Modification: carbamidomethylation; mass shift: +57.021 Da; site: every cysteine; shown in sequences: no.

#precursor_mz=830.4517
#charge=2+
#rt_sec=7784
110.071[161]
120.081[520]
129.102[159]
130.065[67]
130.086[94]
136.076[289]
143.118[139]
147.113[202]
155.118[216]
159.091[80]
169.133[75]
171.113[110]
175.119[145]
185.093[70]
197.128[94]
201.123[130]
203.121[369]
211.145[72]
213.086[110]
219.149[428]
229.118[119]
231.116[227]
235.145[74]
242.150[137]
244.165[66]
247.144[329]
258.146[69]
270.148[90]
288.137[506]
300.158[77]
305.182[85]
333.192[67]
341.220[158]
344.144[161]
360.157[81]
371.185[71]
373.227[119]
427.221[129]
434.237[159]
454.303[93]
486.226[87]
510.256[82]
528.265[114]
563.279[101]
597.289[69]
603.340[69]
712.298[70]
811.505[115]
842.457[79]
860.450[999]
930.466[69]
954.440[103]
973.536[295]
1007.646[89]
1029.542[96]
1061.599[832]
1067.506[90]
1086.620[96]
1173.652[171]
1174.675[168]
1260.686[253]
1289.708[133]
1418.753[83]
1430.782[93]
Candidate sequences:
1) AAVEN[Deamidated]LPTFLVELSR: 85%
Modified residues: deamidation on N5
Molecular formula: C75H122N18O24
Calculated monoisotopic mass: 1658.8879 Da
Precursor error: +0.5 ppm
Intensity explained: 23%
Cleavages seen: 6 of 14
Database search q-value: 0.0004
Protein match: Importin subunit beta-1 (Kpnb1, P70168)
Protein's organism: Mus musculus
Neutral mass: 1658.889 Da
Residues whose order the peaks leave open: A1-V3, P7-L10, V11-S14
What each peak is:
120.081: F immonium
175.119: y1
242.150: b3
344.144: VEN[Deamidated] internal
427.221: N[Deamidated]LPT internal
486.226: b5
603.340: y5
1061.599: y9
1174.675: y10
1289.708: y11
1418.753: y12

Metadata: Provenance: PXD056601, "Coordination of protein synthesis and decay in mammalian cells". Material from Mus musculus was analysed. Enzyme: trypsin. The measurements used Orbitrap Exploris 480 as the mass spectrometer and HCD for fragmentation.